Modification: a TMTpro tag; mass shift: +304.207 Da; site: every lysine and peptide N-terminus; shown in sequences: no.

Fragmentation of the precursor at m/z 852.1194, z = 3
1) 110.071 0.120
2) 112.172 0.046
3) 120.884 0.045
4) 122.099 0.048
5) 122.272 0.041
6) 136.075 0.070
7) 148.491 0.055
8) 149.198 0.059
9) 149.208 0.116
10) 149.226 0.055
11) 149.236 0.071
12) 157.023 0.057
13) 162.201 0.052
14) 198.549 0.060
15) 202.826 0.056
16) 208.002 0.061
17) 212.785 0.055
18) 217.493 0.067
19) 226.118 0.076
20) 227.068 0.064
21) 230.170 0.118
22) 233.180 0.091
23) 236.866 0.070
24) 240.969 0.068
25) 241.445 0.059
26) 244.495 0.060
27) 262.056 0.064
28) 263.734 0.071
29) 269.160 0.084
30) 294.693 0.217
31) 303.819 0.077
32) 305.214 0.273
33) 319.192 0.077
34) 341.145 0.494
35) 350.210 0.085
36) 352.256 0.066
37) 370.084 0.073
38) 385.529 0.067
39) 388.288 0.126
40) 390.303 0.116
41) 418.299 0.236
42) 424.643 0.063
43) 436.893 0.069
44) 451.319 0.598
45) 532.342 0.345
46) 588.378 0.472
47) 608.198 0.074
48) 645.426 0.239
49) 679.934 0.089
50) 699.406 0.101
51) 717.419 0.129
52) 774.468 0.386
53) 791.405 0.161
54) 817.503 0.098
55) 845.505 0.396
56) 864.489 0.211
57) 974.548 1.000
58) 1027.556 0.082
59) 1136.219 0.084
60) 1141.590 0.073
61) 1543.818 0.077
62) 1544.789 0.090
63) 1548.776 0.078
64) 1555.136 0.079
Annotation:
451.319  y1
588.378  y2
294.693  y2^2+
717.419  y3
864.489  y4
1027.556  y5
1141.590  y6
418.299  b1
532.342  b2
645.426  b3
774.468  b4
845.505  b5
974.548  b6
699.406  y3-18
350.210  y3-18^2+
390.303  a1
226.118  internal PQ
341.145  internal PQD
110.071  immonium H
136.075  immonium Y
305.214  whole tag
Top hit: INLEAEPQDVNYFEHK (99%)
PTMs: only the fixed ones
Bond coverage: 12 of 15
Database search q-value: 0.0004
Protein match: PDZ and LIM domain protein 3 (Pdlim3, A0A1B0GSX6)
Position in protein: 103-118
Observed mass: 2553.336 Da
Order not fixed by the main ion series: P7-V10

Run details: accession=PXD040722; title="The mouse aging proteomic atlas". Sample: Mus musculus. The sample: strain: C57BL/6J; genotype: wild type; mixed in run: ages 6, 15, 24 and 30 months. Proteins were cut into peptides with trypsin. Instrument = Orbitrap Fusion Lumos.